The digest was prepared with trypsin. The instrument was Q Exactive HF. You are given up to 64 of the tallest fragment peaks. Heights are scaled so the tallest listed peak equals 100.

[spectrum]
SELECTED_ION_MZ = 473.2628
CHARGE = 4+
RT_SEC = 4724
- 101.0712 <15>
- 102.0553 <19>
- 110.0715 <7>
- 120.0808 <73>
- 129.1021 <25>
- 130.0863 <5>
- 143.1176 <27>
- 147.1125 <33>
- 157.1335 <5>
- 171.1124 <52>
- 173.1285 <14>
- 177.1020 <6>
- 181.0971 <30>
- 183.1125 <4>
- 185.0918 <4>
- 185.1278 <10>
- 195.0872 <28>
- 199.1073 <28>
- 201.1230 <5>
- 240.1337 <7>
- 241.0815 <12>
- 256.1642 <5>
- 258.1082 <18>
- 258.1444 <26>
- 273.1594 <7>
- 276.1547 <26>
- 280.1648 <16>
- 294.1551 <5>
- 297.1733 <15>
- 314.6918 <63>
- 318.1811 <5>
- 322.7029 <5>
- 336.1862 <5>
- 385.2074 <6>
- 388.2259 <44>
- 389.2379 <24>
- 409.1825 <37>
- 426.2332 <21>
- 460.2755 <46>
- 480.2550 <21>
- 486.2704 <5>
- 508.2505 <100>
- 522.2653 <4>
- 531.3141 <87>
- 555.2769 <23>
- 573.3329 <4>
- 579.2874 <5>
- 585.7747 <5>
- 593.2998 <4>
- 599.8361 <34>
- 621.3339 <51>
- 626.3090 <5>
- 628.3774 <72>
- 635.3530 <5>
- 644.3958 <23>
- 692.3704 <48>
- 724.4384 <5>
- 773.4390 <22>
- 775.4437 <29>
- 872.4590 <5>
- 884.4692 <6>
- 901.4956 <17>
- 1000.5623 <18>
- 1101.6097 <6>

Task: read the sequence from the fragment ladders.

Precursor m/z 473.2628, charge 4+, neutral mass 1889.022 Da.

From the C-terminus, the y series, with water plus one proton (19.018) as its origin:
y1 147.1125: +128.0947 = K
y2 276.1547: +129.0422 = E
y3 389.2379: +113.0832 = L/I
y4 460.2755: +71.0376 = A
y5 531.3141: +71.0386 = A
y6 644.3958: +113.0817 = L/I
y7 773.4390: +129.0432 = E
y8 901.4956: +128.0566 = Q
y9 1000.5623: +99.0667 = V
y10 1101.6097: +101.0474 = T
The gap from the last y ion to the whole peptide (MH+) is 788.42, which corresponds to a gap (residues unknown)

The b series goes from the N-terminus, and its starting value is a proton (1.007):
b2 195.0872: +194.0799 = a mass that would fit G + H
b3 294.1551: +99.0679 = V
b4 409.1825: +115.0274 = D
b5 508.2505: +99.0680 = V
b6 621.3339: +113.0834 = L/I
b7 692.3704: +71.0365 = A

The complement of y 1101.6097 lies 97.06 from b 692.3704: P

Together the steps give [194.0799 Da]VDVLAPTVQELAALEK, with each open stretch written as its mass. Each L may be isoleucine.

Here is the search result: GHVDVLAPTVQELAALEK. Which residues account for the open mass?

The gap of 194.0799 is GH, calculated 194.080.
The peptide's calculated mass is 1889.026 Da.

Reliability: secure
Ion assignments: 147.11 y_1, 276.15 y_2, 389.24 y_3, 460.28 y_4, 531.31 y_5, 644.40 y_6, 322.70 y_6^2, 773.44 y_7, 901.50 y_8, 1000.56 y_9, 1101.61 y_10, 599.84 y_11^2, 635.35 y_12^2, 195.09 b_2, 294.16 b_3, 409.18 b_4, 508.25 b_5, 621.33 b_6, 692.37 b_7, 872.46 b_17^2, 129.10 y_1-18, 130.09 y_1-17, 258.14 y_2-18, 884.47 y_8-17, 486.27 b_10-18^2, 480.26 a_5, 157.13 int. LA-28, 171.11 int. PT-28, 173.13 int. TV-28, 181.10 int. PT-18, 183.11 int. TV-18, 185.13 int. LA, 199.11 int. PT, 201.12 int. TV, 256.16 int. LAA, 258.11 int. QE, 385.21 int. ELAA, 426.23 int. PTVQ, 555.28 int. PTVQE, 101.07 imm(Q), 102.06 imm(E), 110.07 imm(H)